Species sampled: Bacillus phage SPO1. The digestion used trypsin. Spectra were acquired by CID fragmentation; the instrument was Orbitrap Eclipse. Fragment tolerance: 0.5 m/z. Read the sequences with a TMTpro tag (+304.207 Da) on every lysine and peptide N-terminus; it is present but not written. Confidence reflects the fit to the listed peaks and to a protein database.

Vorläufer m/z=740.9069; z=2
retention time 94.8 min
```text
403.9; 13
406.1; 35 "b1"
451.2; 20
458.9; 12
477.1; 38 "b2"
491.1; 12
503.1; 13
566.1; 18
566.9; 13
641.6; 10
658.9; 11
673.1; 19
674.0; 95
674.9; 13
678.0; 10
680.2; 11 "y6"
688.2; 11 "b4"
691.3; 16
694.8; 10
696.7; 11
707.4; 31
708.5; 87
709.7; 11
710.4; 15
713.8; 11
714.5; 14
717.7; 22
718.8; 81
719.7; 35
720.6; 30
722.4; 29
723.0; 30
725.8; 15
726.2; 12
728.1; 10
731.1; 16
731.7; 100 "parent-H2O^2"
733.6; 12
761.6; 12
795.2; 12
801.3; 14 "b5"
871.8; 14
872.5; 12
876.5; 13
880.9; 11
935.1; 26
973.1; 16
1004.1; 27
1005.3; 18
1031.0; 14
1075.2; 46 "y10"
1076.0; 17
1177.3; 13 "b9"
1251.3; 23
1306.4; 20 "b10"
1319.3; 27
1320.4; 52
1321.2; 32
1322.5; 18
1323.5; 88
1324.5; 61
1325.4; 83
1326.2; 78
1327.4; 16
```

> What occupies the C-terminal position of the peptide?
R = arginine.

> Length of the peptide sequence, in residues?
The peptide is 11 residues long.

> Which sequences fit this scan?
TAPNLATFGER
Chance of being right: 99%

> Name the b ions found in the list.
b1, b2, b4, b5, b9 and b10.

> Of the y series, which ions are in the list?
y6 and y10.

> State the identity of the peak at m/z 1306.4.
At m/z 1306.4: b10, corresponding to the first 10 residues (TAPNLATFGE), charge 1+.